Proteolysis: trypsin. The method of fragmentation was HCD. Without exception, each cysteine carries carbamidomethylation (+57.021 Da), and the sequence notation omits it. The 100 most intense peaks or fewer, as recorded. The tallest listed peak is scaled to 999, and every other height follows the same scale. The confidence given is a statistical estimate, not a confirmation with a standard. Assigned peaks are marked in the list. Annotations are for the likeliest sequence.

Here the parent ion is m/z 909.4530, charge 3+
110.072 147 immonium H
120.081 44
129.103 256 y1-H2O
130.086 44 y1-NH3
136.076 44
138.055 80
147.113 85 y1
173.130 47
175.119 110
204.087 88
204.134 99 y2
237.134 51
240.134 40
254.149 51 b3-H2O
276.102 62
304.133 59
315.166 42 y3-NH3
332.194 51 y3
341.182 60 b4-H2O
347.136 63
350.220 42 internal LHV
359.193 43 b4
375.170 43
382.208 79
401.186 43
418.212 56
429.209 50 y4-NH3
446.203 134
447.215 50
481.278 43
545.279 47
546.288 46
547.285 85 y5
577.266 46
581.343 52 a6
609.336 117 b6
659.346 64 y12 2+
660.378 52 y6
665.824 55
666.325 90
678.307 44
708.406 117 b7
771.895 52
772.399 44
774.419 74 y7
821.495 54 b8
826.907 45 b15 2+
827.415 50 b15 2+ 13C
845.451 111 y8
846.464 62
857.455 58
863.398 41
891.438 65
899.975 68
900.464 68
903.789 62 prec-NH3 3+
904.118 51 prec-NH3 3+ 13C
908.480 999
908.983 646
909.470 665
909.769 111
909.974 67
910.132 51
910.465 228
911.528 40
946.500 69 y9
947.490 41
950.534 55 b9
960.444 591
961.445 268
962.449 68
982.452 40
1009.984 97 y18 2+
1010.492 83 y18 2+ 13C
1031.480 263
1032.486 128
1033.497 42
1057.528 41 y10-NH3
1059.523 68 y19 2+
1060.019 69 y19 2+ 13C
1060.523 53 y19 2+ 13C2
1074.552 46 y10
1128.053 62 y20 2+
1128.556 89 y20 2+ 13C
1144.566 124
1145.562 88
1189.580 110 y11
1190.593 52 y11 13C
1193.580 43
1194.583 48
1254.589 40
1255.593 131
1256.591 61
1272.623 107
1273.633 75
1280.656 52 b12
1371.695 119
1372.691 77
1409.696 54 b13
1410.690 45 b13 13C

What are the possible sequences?
ASLSLHVLETNDEKDQTANLTNQGK
Reliability: highly likely